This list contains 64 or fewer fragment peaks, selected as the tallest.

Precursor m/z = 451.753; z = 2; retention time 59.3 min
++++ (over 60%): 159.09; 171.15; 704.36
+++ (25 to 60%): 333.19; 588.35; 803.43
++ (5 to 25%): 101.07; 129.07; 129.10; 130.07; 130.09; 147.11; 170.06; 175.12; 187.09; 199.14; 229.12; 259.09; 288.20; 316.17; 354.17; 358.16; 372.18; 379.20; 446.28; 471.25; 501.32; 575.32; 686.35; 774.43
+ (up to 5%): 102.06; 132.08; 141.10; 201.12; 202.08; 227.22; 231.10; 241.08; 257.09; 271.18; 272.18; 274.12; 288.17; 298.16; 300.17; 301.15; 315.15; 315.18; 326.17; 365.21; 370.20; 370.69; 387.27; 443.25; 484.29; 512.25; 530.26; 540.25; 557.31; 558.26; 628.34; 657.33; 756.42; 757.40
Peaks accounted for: y1 at 147.11 | y2 at 333.19 | y3 at 446.28 | y4 at 575.32 | y5 at 704.36 | y6 at 803.43 | b2 at 199.14 | y1-H2O at 129.10 | y1-NH3 at 130.09 | y2-H2O at 315.18 | y2-NH3 at 316.17 | y4-H2O at 557.31 | y5-H2O at 686.35 | a2 at 171.15 | internal-VE-CO at 201.12 | internal-VE at 229.12 | internal-EE-CO at 231.10 | internal-EE-H2O at 241.08 | internal-EE at 259.09 | internal-LW-CO at 272.18 | internal-LW at 300.17 | internal-EEL-H2O at 354.17 | internal-VEE at 358.16 | internal-EEL at 372.18 | internal-VEEL at 471.25 | internal-EELW at 558.26 | imm E at 102.06 | imm W at 159.09
Top candidate: VVEELWK (99%)
Mods: none
Theoretical neutral mass: 901.4909 Da
Matched intensity: 70%
Bonds covered: 6 of 6
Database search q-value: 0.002
Protein match: Nucleophosmin (npm1a, E7FCU0)
Position in protein: 267-273
Neutral mass: 901.491 Da
Stretches of unproven order: none
Likely co-fragmented peptide: GAWSNVLR (2+, m/z 451.75): b2 at 129.07 | y1 at 175.12 | y2 at 288.20 | b3 at 315.15 | y3 at 387.27 | y4 at 501.32 | y5 at 588.35 | y6 at 774.43

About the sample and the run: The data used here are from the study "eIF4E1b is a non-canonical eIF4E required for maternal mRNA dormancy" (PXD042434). This one is from Danio rerio. Proteins were subjected to digestion with trypsin. Fragmentation used: HCD.